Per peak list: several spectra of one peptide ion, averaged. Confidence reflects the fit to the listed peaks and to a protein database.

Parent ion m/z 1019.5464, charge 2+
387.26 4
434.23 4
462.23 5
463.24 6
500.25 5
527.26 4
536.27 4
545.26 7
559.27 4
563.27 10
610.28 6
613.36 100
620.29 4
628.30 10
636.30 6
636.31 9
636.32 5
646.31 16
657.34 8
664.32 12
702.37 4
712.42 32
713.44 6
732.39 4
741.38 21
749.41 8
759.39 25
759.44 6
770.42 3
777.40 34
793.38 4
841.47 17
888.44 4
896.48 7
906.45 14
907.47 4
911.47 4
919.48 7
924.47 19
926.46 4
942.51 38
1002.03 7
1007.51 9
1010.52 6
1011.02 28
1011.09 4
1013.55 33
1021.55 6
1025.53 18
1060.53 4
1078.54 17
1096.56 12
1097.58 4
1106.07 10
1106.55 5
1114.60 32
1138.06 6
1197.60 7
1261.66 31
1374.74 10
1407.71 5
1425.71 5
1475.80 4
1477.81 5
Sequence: SLGGFTTLFTATEVPELVR
How sure: near certain
Alternative assignments: nothing close
Molecular formula: C93H148N22O29; Calculated monoisotopic mass: 2037.0783 Da; Explained intensity: 78%; Bond coverage: 12 of 18
Marked peaks:
* 387.26 = y3+
* 434.23 = a5+
* 462.23 = b5+
* 463.24 = FTTL internal
* 545.26 = b6-H2O+
* 563.27 = b6+
* 613.36 = y5+
* 636.32 = a7+
* 646.31 = b7-H2O+
* 664.32 = b7+
* 712.42 = y6+
* 749.41 = a8+
* 759.39 = b8-H2O+
* 777.40 = b8+
* 841.47 = y7+
* 896.48 = a9+
* 906.45 = b9-H2O+
* 907.47 = b9-H2O+ 13C
* 919.48 = y17++
* 924.47 = b9+
* 942.51 = y8+
* 1007.51 = b10-H2O+
* 1010.52 = p-H2O++
* 1011.02 = p-NH3++
* 1013.55 = y9+
* 1025.53 = b10+
* 1078.54 = b11-H2O+
* 1096.56 = b11+
* 1097.58 = y10-NH3+
* 1114.60 = y10+
* 1197.60 = b12+
* 1261.66 = y11+
* 1374.74 = y12+
* 1407.71 = b14-H2O+
* 1425.71 = b14+
* 1475.80 = y13+

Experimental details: Sample from Zea mays. Peptides were fragmented with CID.